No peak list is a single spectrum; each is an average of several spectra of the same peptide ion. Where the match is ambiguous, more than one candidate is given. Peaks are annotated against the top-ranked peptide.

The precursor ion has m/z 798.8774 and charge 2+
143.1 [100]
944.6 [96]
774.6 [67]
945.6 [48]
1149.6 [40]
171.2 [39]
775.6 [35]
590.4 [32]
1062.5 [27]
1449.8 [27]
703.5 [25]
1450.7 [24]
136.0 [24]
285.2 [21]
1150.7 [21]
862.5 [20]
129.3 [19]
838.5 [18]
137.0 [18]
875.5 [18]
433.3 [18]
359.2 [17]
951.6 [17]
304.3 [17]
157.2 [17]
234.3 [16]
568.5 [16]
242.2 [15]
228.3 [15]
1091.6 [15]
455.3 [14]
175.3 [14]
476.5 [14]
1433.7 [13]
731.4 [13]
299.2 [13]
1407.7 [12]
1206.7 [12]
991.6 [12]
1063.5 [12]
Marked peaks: 455.3 = y(4) | 568.5 = y(5) +L | 731.4 = y(6) +Y | 862.5 = y(7) +M | 991.6 = y(8) +E | 1062.5 = y(9) +A | 1149.6 = y(10) +S | 171.2 = b(2) +GI | 285.2 = b(3) +N | 1433.7 = b(13)-17 | 143.1 = a(2) | 838.5 = a(8) | 136.0 = imm Y | 1063.5 = y(9) isotope | 1150.7 = y(10) isotope
Assignment: GINYSAEMYLNGHK
Estimated confidence: very high
Modified residues: none
Formula: C70H105N19O22S
Matched intensity: 39%
Backbone bonds with an ion: 9 of 13
Residues the ladder does not order: G1-I2, N11-K14

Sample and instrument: The sample was taken from Zea mays. The data were collected using HCD fragmentation. Fragment m/z values are accurate only to about 0.5.